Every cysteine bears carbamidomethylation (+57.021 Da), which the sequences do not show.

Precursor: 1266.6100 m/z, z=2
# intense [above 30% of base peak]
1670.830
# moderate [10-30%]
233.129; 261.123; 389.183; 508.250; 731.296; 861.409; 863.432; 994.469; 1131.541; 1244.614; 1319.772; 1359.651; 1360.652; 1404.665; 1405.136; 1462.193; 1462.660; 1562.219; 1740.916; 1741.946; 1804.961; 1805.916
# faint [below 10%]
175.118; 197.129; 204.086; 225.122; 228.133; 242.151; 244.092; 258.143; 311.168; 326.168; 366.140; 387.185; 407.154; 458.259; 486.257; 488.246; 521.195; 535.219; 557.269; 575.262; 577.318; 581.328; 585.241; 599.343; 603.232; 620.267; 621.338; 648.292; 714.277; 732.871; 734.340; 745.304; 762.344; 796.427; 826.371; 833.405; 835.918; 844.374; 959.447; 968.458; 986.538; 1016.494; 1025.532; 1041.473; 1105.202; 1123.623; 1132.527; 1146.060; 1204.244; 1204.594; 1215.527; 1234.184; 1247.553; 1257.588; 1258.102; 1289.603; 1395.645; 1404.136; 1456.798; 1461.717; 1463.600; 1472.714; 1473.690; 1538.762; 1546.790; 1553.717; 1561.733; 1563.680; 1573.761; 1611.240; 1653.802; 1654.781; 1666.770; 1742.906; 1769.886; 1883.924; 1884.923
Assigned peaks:
mz,ion
175.12,y1+ +R
508.25,y4+ +GFE
621.34,y5+ +I
863.43,y7+ +NQ
994.47,y8+ +M
1131.54,y9+ +H
1244.61,y10+ +I
1359.65,y11+ +D
1472.71,y12+ +I
1573.76,y13+ +T
1670.83,y14+ +P
835.92,y14++
1769.89,y15+ +V
1883.92,y16+ +N
242.15,b2+ +IQ
648.29,b6+
762.34,b7+ +N
861.41,b8+ +V
1653.80,y14-NH3+
225.12,b2-NH3+
745.30,b7-NH3+
844.37,b8-NH3+
734.34,a7+
1257.59,prec-NH3++
311.17,internal-NVP
407.15,internal-YEN
1360.65,y11+ M+1
1884.92,y16+ M+1
Interpretation: IQGGYENVPTIDIHMNQIGFER with an M+1 precursor
Confidence in the match: good
Alternatives: IQGGYEN(deam)VPTIDIHMNQIGFER - speculative
Mods: none
Chemical formula: C111H171N31O35S
Bonds covered: 14 of 21
Protein: Procollagen-lysine,2-oxoglutarate 5-dioxygenase 1 (PLOD1, Q02809)
Residues: 589-610
Species: Homo sapiens
Residues the ladder does not order: I1-Q2, G3-E6, N16-Q17, G19-E21

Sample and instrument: This one is from Homo sapiens. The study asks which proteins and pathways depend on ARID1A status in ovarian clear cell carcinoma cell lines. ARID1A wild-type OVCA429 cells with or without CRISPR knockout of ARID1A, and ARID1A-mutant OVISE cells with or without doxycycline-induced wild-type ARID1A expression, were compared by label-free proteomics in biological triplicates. Recorded for this sample: strain: OVISE; material: cultured cells; genotype: ARID1A mutant with tet-inducible wild-type ARID1A; treatment: vehicle (DMSO); time: 96 h; medium: RPMI 1640 with 10% fetal calf serum. The protease here was trypsin. The data were collected using HCD fragmentation.